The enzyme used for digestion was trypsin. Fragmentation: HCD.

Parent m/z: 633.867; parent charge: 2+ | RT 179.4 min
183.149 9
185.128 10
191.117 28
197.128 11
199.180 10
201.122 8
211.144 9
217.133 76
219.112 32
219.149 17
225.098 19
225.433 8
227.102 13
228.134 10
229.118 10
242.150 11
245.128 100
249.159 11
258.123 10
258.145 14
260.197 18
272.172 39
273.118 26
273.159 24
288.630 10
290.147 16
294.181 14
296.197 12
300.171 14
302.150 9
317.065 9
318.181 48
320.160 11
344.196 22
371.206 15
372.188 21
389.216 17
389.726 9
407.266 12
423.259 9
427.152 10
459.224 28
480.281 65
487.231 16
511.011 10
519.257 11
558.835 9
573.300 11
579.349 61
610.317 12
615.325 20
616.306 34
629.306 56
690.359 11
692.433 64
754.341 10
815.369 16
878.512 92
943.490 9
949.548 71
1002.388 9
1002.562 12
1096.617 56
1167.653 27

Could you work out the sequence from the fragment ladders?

Precursor at m/z 633.867 and 2+, hence neutral mass 1265.719 Da.

Starting from water plus a proton (19.018), the y series reads from the C-terminus:
y2 260.197: +241.179 = a gap consistent with K + L/I
y3 423.259: +163.062 = Y
y4 480.281: +57.022 = G
y5 579.349: +99.068 = V
y6 692.433: +113.084 = L/I
y7 878.512: +186.079 = W
y8 949.548: +71.036 = A
y9 1096.617: +147.069 = F
y10 1167.653: +71.036 = A
Taking the last y ion from MH+ leaves 99.07 = V

Take a proton (1.007) as the start and read the b series from the N-terminus:
b(n) 318.181: +317.174 = an unassigned stretch
b(n) 389.216: +71.035 = A

Sequence with mass gaps: VAFAWLVGY<gap 241.179>. Mass does not tell L from I, so L stands for either.

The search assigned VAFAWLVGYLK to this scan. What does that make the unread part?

241.179: LK, 241.179 by calculation
Total: 1265.717 Da calculated, 1265.719 Da from the precursor.

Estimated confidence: secure
Peak annotations:
* 878.51 = y7+
* 949.55 = y8+
* 480.28 = y4+
* 692.43 = y6+
* 579.35 = y5+
* 1096.62 = y9+
* 318.18 = b3+
* 1167.65 = y10+
* 260.20 = y2+
* 389.22 = b4+
* 290.15 = internal AFA
* 371.21 = b4-H2O+
* 300.17 = b3-H2O+
* 320.16 = internal VGY
* 423.26 = y3+